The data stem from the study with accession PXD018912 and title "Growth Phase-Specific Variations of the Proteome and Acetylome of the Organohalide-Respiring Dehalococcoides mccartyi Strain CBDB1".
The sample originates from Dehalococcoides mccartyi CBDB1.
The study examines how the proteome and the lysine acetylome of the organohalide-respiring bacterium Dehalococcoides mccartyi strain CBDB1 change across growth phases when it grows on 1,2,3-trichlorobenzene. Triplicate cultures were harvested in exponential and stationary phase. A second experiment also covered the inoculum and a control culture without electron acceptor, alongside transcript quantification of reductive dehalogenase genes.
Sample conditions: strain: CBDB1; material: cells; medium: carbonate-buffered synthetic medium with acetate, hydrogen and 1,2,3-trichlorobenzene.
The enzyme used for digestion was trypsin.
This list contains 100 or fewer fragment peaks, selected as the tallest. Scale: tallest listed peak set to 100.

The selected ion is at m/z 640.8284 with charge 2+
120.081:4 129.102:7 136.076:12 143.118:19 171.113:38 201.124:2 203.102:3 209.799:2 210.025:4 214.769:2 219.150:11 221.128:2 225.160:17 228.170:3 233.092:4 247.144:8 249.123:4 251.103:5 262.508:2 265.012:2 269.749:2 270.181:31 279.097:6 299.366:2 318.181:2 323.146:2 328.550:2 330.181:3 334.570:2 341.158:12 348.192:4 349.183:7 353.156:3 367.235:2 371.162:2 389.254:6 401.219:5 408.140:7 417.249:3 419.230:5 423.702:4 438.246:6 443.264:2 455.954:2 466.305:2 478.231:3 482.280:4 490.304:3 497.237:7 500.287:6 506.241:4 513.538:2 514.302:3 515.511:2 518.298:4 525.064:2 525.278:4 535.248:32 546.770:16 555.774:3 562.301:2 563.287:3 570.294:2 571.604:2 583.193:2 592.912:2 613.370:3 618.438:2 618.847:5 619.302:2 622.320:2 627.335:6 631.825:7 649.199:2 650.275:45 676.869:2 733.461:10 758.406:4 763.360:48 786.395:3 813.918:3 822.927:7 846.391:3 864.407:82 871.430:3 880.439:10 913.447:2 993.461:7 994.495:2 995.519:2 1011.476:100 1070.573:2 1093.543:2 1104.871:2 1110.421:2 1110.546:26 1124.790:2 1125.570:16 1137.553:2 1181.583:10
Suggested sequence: VAVFTLDGESSR (prob. 99%)
Modifications: none | Elemental formula: C55H89N15O20 | Theoretical neutral mass: 1279.6408 Da | Precursor error: +1.1 ppm | Cleavages seen: 9 of 11 | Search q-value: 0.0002 | Source protein: Helicase HerA central domain-containing protein (cbdbA266, A0A916P3H0) | Residues whose order the peaks leave open: S10-R12
Marked peaks: {"1011.476": "y9+", "864.407": "y8+", "763.360": "y7+", "650.275": "y6+", "171.113": "b2+", "535.248": "y5+", "270.181": "b3+", "1110.546": "y10+", "143.118": "a2+", "546.770": "y10-H2O++", "219.150": "VF-CO internal", "1181.583": "y11+", "247.144": "VF internal", "497.237": "y9-H2O++", "349.183": "y3+", "993.461": "y9-H2O+", "631.825": "precursor-H2O++", "389.254": "a4+", "500.287": "b5-H2O+", "419.230": "AVFT internal", "249.123": "FT internal", "120.081": "imm F", "506.241": "y9++", "423.702": "y8-H2O++", "348.192": "VFT internal", "518.298": "b5+", "330.181": "VFT-H2O internal", "478.231": "y4+", "613.370": "b6-H2O+", "417.249": "b4+", "555.774": "y10++", "846.391": "y8-H2O+", "490.304": "a5+", "221.128": "FT-CO internal", "318.181": "AVF internal"}
Likely co-fragmented peptide: YDEYVKPELFNSPGHK (3+, m/z 641.65): b2+ 279.097, b3+ 408.140, y4+ 438.246, y5+ 525.278, y7+ 786.395, y10+ 1125.570, b9+ 1137.553